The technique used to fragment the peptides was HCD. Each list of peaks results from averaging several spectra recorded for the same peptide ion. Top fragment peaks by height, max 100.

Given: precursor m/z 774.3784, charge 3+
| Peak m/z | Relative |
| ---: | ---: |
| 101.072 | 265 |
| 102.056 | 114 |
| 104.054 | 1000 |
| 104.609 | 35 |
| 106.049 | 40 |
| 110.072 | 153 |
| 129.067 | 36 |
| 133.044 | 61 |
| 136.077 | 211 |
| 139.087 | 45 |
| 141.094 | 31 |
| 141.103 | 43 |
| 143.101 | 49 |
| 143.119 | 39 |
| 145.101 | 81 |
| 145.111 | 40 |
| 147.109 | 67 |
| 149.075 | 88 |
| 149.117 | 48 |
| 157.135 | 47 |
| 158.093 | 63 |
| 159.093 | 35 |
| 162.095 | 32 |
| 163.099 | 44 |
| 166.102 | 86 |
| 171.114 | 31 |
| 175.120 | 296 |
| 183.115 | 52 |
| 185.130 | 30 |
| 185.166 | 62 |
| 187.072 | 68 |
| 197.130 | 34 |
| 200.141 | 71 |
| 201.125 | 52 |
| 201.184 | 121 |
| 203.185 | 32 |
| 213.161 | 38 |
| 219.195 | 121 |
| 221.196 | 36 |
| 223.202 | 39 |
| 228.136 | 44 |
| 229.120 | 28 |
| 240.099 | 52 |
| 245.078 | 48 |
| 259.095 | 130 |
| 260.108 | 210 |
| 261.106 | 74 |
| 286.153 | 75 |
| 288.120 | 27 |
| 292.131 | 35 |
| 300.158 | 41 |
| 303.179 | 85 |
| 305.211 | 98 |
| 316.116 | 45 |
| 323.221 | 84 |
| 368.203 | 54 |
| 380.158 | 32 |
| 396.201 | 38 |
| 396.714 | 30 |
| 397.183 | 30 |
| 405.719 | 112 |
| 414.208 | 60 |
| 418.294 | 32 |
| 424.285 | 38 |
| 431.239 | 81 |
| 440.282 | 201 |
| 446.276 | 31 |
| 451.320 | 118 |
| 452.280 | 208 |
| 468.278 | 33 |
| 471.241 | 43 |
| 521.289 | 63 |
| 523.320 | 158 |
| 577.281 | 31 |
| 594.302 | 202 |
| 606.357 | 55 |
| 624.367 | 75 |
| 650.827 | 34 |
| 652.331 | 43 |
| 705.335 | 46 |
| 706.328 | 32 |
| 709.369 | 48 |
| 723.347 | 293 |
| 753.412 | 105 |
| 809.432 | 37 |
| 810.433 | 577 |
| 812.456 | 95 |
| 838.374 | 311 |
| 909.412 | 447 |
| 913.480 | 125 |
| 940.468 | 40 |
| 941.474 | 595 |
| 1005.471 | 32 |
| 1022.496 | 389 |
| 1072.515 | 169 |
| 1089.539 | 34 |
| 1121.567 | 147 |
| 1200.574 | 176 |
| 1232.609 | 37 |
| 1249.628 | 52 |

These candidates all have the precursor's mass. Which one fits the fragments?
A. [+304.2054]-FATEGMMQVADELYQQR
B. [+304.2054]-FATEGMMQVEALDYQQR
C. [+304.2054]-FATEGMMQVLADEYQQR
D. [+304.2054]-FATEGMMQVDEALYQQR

Which one? C, [+304.2054]-FATEGMMQVLADEYQQR. Matched b and y ions: 15 for A, 15 for B, 18 for C and 15 for D.

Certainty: 0.99
Peak labels: 101.07 -> imm. Q; 102.06 -> imm. E; 104.05 -> imm. M; 136.08 -> imm. Y; 157.14 -> LA-CO internal; 158.09 -> y1-NH3; 175.12 -> y1; 185.13 -> LA internal; 185.17 -> VL-CO internal; 187.07 -> EG internal; 200.14 -> QV-CO internal; 213.16 -> VL internal; 228.14 -> QV internal; 245.08 -> DE internal; 260.11 -> MQ internal; 261.11 -> MQ internal isotope; 286.15 -> y2-NH3; 288.12 -> TEG internal; 292.13 -> YQ internal; 300.16 -> LAD internal; 303.18 -> y2; 305.21 -> intact tag; 316.12 -> ADE internal; 414.21 -> y3-NH3; 424.29 -> a1; 431.24 -> y3; 452.28 -> b1; 523.32 -> b2; 577.28 -> y4-NH3; 594.30 -> y4; 606.36 -> b3-H2O; 624.37 -> b3; 705.34 -> y5-H2O; 706.33 -> y5-H2O isotope; 723.35 -> y5; 753.41 -> b4; 810.43 -> b5; 838.37 -> y6; 909.41 -> y7; 913.48 -> a6; 941.47 -> b6; 1005.47 -> y8-NH3; 1022.50 -> y8; 1072.52 -> b7; 1121.57 -> y9; 1200.57 -> b8; 1249.63 -> y10